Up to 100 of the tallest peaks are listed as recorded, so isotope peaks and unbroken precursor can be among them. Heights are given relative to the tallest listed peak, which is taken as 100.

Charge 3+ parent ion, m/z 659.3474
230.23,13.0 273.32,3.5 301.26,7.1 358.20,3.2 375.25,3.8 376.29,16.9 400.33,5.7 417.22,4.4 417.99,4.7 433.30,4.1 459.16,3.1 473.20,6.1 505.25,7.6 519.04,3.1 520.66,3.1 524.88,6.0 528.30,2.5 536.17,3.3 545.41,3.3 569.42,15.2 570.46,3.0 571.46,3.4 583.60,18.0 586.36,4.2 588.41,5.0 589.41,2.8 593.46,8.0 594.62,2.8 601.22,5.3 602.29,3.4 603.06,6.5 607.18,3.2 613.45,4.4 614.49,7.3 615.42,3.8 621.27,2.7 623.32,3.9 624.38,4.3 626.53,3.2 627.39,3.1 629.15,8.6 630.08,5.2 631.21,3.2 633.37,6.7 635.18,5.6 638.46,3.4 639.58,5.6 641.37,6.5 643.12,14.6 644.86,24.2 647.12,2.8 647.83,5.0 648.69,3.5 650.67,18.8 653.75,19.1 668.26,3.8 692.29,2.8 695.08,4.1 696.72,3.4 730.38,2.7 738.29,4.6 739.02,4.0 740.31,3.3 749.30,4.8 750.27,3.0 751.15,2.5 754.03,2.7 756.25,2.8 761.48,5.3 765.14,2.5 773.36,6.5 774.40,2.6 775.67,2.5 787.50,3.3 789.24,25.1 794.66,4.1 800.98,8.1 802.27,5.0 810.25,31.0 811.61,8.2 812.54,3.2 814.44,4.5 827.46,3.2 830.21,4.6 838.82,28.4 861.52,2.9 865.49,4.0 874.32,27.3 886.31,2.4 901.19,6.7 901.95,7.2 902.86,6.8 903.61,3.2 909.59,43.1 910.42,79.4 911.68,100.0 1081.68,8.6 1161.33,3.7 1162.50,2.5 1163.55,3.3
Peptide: (tmt)-AVTSANIQEFAGC(cam)K(tmt) + a sodium ion in place of a proton (+21.982 Da) (site open) (0.90)
Measured neutral mass: 1975.020 Da
Interpreted peaks: y13(2+) 838.82; y12(2+) 789.24; precursor-H2O(3+) 653.75; y9-H2O(2+) 650.67; b9(2+) 583.60; y1 376.29; y5 811.61; b13(2+) 800.98; b1 301.26; b2 400.33; b4 588.41; a1 273.32; y5+i 812.54

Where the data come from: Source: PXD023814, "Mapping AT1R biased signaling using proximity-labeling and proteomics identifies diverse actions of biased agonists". The sample under study is from Homo sapiens. The sample: material: cells (streptavidin-enriched proximity-labeled proteins); genotype: doxycycline-inducible AT1R-APEX overexpression; extract: biotin-streptavidin enrichment; method: TMT multiplexed labeling, Orbitrap. The proteins were cleaved with trypsin. Which fragmentation method? CID. The fragment scans are low resolution (about ±0.5 m/z).